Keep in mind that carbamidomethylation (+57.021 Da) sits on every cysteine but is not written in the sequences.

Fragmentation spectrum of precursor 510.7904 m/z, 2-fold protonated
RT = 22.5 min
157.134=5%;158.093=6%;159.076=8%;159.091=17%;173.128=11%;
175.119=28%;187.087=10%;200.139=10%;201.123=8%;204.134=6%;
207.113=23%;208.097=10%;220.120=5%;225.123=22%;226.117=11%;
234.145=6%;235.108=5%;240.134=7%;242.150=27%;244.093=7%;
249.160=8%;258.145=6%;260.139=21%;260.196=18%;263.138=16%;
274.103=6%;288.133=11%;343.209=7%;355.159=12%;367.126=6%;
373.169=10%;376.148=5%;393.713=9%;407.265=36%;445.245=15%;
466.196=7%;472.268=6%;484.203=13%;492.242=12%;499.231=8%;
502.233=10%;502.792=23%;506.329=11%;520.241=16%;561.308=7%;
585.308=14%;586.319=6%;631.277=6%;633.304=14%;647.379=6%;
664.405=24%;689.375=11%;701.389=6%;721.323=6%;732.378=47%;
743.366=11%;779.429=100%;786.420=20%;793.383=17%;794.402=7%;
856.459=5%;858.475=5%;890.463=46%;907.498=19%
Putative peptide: LQDGTVFIK (0.70) or LQDGTVFLK (0.30)
Neutral mass: 1019.566 Da
What each peak is under the best match:
y2 +IK: 260.196
y3 +F: 407.265
y4 +V: 506.329
y6 +GT: 664.405
y7 +D: 779.429
y8 +Q: 907.498
b2 +LQ: 242.150
y6-NH3: 647.379
y8-NH3: 890.463
y8-H2O 2+: 445.245
b2-NH3: 225.123
b7-H2O: 743.366
b8-H2O: 856.459
GTV-H2O internal: 240.134
GTV internal: 258.145
DGT internal: 274.103
DGTV internal: 373.169

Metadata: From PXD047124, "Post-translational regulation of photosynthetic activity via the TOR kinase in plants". This sample is of Nicotiana benthamiana origin. The study asks how TOR kinase regulates the chloroplast ppGpp synthase RSH3. Proteomic runs in Nicotiana benthamiana leaves test proximity labelling of proteins by TurboID-LST8 against a TurboID-YFP control (with or without co-expressed RSH3-GFP, 30 min or 2 h biotin). They also map phosphosites on immunoprecipitated RSH3 N-terminal region-GFP after TOR inhibition with AZD-8055 or a mock control. Sample conditions: material: leaf; treatment: biotin labelling; time: 2 h; extract: streptavidin enrichment of biotinylated proteins. Peptides were generated by digestion with trypsin. Instrument: Q Exactive; fragmentation: HCD.